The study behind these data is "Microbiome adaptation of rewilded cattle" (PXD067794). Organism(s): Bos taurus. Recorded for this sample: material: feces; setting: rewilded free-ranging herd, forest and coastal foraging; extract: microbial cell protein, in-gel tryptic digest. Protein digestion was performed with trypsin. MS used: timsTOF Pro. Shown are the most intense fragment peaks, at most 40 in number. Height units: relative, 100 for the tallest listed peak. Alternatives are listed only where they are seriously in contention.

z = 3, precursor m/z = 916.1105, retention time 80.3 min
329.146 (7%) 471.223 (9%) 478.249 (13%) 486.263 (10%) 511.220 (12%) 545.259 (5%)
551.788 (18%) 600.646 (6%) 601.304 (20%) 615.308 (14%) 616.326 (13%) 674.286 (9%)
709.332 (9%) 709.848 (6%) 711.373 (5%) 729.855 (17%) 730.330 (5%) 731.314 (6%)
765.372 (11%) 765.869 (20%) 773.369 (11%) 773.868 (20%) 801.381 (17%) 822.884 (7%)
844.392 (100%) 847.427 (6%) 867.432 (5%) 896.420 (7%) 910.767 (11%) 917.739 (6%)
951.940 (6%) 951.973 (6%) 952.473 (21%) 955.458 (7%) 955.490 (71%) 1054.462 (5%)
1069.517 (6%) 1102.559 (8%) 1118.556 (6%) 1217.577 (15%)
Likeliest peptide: TM(+15.99)VYYGLPFIQEADFPFNSYLSK
Assignment confidence: 90%
Monoisotopic mass: 2745.3036 Da
Precursor error: +2.2 ppm
Matched intensity: 57%
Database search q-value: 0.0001
Organism: Bos taurus
Measured neutral mass: 2745.310 Da
Order taken from the database: T1-Y4, P8-I10, E12-A13, P16-F17, N18-K23
Fragment annotation: 844.392 -> b7 | 955.490 -> y8 | 773.868 -> y13++ 13C | 551.788 -> y9++ | 1217.577 -> y10 | 478.249 -> y8++ | 511.220 -> b4 | 773.369 -> y13++ | 674.286 -> b5 | 709.332 -> y12++ | 1102.559 -> y9 | 329.146 -> int(QEA) | 951.973 -> y16++ | 731.314 -> b6 | 1118.556 -> y19++ | 711.373 -> y6